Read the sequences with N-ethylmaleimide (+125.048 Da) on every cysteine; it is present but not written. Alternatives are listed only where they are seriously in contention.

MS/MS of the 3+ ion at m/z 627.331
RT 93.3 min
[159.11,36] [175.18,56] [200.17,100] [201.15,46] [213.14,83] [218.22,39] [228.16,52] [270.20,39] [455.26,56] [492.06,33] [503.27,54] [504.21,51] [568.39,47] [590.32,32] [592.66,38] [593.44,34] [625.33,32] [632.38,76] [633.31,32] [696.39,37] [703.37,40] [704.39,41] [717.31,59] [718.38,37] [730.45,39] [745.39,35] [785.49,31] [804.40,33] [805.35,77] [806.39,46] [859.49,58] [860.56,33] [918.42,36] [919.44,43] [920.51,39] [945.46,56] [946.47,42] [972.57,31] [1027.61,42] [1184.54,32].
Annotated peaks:
| m/z | ion |
|---|---|
| 218.22 | y(2) |
| 503.27 | y(5) |
| 632.38 | y(6) |
| 745.39 | y(7) |
| 859.49 | y(8) |
| 972.57 | y(9) |
| 1184.54 | y(11) |
| 592.66 | y(11)(2+) |
| 270.20 | b(2) |
| 455.26 | b(4) |
| 696.39 | b(7) |
| 200.17 | y(2)-H2O |
| 568.39 | b(5) or b(11)(2+) |
| 625.33 | b(6) or b(12)(2+) |
| 633.31 | y(6) M+1 |
| 860.56 | y(8) M+1 |
Sequences that fit: {"[Acetyl]-VQANLGAPDINIEGLDAK": "85%"}
Mods: acetylation on the N-terminus; Bond coverage: 9 of 17; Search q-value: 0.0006; Species: Homo sapiens; Observed mass: 1878.971 Da

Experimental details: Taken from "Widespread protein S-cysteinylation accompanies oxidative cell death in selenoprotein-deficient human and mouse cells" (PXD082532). Organisms in this study: Homo sapiens and Mus musculus. In situ TCA precipitation, lysis with NEM thiol blocking, acetone re-precipitation, in-gel trypsin digestion; C18 nanoLC 130-min gradient, Orbitrap Fusion Lumos with FAIMS (-40/-55/-70 V), DDA with HCD and ion-trap MS2. Conditions of this sample: extract: in-gel tryptic digest. Enzyme: trypsin. Acquired on Orbitrap Fusion Lumos with HCD. Fragments were measured at unit resolution, so match them within 0.5 m/z.